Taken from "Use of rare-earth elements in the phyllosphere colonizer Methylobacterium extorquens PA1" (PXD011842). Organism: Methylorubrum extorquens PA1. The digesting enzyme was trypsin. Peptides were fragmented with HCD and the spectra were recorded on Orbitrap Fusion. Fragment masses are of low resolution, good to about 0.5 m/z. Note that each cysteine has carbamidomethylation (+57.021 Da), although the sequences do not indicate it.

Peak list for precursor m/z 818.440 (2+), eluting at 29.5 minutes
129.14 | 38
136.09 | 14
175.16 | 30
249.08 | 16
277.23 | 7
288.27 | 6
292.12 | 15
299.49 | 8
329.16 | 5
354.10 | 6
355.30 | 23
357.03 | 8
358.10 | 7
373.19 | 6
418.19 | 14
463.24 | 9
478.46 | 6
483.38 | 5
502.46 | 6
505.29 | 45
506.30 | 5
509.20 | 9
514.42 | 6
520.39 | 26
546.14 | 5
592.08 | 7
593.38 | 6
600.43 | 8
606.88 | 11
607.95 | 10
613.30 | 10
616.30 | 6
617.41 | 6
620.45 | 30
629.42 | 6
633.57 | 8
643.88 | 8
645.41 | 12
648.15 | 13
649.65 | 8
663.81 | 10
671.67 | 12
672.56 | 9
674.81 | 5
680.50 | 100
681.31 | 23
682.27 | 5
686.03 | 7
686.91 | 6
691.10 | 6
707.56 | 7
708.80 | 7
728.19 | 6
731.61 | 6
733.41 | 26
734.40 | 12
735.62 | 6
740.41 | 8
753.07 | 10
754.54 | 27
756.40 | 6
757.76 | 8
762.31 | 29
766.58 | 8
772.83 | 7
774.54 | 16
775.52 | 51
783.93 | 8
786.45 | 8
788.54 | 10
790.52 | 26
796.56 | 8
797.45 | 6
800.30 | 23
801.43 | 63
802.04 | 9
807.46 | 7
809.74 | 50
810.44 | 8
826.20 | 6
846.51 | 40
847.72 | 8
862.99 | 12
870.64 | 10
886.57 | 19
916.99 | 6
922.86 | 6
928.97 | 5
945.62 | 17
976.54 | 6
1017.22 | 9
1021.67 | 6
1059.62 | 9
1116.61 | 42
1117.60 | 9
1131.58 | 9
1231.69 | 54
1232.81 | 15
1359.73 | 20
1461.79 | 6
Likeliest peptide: LYKDGNVLIDSKDR (0.99)
Modifications: none
Chemical formula: C71H118N20O24
Monoisotopic mass: 1634.8628 Da
Cleavages seen: 11 of 13
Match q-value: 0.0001
Identified fragments: 136.09 = Imm-Y | 175.16 = y1 | 249.08 = a2 | 277.23 = b2 | 418.19 = y3 | 505.29 = y4 | 506.30 = y4 isotope | 520.39 = b4 | 616.30 = y11²⁺ | 620.45 = y5 | 680.50 = y12²⁺ | 733.41 = y6 | 734.40 = y6 isotope | 753.07 = y13-H2O²⁺ | 790.52 = b7 | 809.74 = precursor-H2O²⁺ | 846.51 = y7 | 886.57 = b8-NH3 | 945.62 = y8 | 1059.62 = y9 | 1116.61 = y10 | 1117.60 = y10 isotope | 1131.58 = b10 | 1231.69 = y11 | 1232.81 = y11 isotope | 1359.73 = y12 | 1461.79 = b13